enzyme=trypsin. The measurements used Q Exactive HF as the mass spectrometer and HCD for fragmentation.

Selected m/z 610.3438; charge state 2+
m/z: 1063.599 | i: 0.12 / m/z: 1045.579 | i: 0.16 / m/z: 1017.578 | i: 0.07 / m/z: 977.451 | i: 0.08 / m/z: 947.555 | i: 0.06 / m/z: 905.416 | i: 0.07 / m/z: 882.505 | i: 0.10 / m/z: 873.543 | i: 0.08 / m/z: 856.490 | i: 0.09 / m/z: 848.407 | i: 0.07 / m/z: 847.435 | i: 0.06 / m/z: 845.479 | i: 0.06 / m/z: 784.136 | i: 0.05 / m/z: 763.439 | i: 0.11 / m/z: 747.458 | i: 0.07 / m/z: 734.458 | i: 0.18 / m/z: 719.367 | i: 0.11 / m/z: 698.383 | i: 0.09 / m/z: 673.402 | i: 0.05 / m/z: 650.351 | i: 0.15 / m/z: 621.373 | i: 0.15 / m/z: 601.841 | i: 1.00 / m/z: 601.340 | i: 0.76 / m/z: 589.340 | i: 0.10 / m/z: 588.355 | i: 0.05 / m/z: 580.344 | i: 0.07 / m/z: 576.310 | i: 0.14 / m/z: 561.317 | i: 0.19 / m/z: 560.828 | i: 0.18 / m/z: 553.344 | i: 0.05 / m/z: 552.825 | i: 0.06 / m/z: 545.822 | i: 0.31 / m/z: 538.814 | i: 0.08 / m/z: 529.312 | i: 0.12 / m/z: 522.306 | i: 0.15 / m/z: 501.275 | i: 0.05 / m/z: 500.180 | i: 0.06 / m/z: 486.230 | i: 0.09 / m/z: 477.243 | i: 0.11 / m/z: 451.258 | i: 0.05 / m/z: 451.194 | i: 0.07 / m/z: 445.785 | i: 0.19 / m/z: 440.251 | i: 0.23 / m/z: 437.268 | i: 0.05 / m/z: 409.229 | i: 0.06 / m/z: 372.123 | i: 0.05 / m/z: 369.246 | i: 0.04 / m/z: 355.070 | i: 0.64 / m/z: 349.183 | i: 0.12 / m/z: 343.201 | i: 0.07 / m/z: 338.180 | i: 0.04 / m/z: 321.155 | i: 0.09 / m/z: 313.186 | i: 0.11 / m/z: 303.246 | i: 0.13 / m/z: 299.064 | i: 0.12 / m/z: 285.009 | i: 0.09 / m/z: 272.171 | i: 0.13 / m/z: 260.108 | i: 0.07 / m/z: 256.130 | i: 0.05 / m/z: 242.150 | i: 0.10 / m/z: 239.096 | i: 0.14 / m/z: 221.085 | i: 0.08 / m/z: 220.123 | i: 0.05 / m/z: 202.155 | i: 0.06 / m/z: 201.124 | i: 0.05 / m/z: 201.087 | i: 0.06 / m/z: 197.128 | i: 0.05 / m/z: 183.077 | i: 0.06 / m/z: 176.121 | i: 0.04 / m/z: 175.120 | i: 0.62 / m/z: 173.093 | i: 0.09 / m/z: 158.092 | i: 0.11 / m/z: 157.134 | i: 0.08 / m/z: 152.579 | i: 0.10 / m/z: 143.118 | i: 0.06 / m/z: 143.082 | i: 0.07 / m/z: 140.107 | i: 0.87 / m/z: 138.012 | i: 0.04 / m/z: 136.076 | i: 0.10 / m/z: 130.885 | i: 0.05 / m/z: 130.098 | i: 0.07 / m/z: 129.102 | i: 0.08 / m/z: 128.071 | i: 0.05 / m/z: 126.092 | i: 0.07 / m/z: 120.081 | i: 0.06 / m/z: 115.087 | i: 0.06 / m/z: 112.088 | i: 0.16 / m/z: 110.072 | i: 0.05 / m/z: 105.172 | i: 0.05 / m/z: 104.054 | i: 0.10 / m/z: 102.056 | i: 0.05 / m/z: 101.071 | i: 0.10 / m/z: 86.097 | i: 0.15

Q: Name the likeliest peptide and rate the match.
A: EAERLVK[Propionyl]YR
Chance of being right: 0.90

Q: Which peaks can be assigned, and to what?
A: Imm-L/I 86.097, a1 102.056, Imm-R-NH3 112.088, Imm-Y 136.076, y1-NH3 158.092, a2 173.093, y1 175.120, y1 iso1 176.121, b2-H2O 183.077, b2 201.087, y2-NH3 321.155, y2 338.180, y6-NH3 2+ 437.268, y6 2+ 445.785, b4 486.230, y3 522.306, y8 2+ 545.822, precursor-H2O 2+ 601.340, precursor-H2O 2+ iso1 601.841, y4 621.373, b6 698.383, y5 734.458, b7 882.505, a8 1017.578, b8 1045.579

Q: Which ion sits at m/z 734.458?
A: m/z 734.458 = y5; the last 5 residues (LVKYR), charge 1+.

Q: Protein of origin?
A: NADH dehydrogenase [ubiquinone] 1 beta subcomplex subunit 11, mitochondrial (NDUFB11, Q9NX14), residues 121 to 129.

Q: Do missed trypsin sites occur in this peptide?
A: The chain stayed uncut after R4, which makes 1.

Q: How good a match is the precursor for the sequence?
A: Error +0.8 ppm vs. calculated m/z 610.3433.